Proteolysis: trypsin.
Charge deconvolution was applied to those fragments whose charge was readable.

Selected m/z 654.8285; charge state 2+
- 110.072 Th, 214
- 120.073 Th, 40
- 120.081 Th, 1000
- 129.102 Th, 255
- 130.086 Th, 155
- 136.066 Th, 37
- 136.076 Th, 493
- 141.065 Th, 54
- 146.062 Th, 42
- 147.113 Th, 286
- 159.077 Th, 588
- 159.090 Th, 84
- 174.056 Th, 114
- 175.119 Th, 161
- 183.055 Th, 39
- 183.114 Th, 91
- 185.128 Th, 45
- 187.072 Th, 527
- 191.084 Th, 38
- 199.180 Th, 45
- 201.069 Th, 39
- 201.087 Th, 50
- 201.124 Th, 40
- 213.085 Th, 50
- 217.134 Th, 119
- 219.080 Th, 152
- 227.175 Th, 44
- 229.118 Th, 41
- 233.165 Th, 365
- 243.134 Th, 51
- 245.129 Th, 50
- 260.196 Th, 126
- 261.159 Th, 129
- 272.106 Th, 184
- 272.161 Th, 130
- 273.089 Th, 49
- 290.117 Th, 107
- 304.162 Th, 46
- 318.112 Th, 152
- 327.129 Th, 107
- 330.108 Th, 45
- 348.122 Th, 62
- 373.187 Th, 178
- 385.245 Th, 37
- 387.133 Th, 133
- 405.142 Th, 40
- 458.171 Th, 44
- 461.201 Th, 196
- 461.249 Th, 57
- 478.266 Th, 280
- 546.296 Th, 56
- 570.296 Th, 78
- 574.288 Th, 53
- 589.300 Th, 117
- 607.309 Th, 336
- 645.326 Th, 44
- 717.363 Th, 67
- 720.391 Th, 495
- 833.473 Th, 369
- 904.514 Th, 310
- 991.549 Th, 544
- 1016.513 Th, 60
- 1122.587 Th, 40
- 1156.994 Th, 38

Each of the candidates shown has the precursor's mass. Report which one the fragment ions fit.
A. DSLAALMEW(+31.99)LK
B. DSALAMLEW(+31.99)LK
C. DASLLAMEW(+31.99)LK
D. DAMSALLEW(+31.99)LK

Selected: D, DAMSALLEW(+31.99)LK. Series b and y, matched ions: 4 for A, 5 for B, 6 for C and 12 for D.

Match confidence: fairly confident
Annotated peaks: {"129.102": "y1-H2O", "130.086": "y1-NH3", "147.113": "y1", "159.077": "a2", "159.090": "W immonium", "185.128": "internal AL", "187.072": "b2", "191.084": "internal MS-CO", "199.180": "internal LL-CO", "201.069": "internal MS-H2O", "219.080": "internal MS", "227.175": "internal LL", "243.134": "internal LE", "260.196": "y2", "272.161": "internal SAL", "290.117": "a3", "318.112": "b3", "330.108": "internal EW(+31.99)-H2O", "348.122": "internal EW(+31.99)", "385.245": "internal SALL", "387.133": "b4-H2O", "405.142": "b4", "458.171": "b5-H2O", "461.201": "internal LEW(+31.99)", "478.266": "y3", "574.288": "internal LLEW(+31.99)", "589.300": "y4-H2O", "607.309": "y4", "720.391": "y5", "833.473": "y6", "904.514": "y7", "991.549": "y8", "1122.587": "y9"}